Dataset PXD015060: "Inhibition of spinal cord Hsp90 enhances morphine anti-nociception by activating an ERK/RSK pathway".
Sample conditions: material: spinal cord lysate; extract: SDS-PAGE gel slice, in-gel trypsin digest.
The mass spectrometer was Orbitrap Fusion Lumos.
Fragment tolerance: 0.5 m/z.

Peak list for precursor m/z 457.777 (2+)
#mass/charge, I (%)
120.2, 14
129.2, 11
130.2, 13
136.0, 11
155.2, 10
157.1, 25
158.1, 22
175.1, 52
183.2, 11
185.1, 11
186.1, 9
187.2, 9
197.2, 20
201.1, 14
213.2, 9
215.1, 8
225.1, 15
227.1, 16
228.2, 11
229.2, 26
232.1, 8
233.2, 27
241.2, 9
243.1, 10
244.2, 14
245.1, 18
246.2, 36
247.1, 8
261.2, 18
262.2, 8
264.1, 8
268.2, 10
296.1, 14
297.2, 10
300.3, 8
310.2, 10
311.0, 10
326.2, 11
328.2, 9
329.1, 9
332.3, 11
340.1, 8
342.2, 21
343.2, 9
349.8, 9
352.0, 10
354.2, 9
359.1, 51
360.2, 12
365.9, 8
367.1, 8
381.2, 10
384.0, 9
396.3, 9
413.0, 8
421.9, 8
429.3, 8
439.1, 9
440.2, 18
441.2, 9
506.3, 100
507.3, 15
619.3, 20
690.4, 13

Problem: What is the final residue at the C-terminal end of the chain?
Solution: It is arginine (R).

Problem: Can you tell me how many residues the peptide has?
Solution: 8 amino acid residues.

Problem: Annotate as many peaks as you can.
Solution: 120.2 = imm F; 157.1 = y1-H2O; 175.1 = y1; 197.2 = a2; 225.1 = b2; 246.2 = y2; 268.2 = a3; 296.1 = b3; 342.2 = y3-NH3; 359.1 = y3; 360.2 = y3 isotope; 506.3 = y4; 507.3 = y4 isotope; 690.4 = y6

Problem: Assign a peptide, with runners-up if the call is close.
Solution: (-nh3)-QLALFLAR
Reliability: very high, 99%

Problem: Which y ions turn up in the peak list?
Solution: y1, y2, y3, y4 and y6.

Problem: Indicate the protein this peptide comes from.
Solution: Phosphatidylserine lipase ABHD16A (Abhd16a, Q9Z1Q2), residues 526 to 533 (other genes whose proteins hold it: 1).

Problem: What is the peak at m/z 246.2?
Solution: The peak at m/z 246.2 belongs to y2, i.e. the last 2 residues (AR), charge 1+.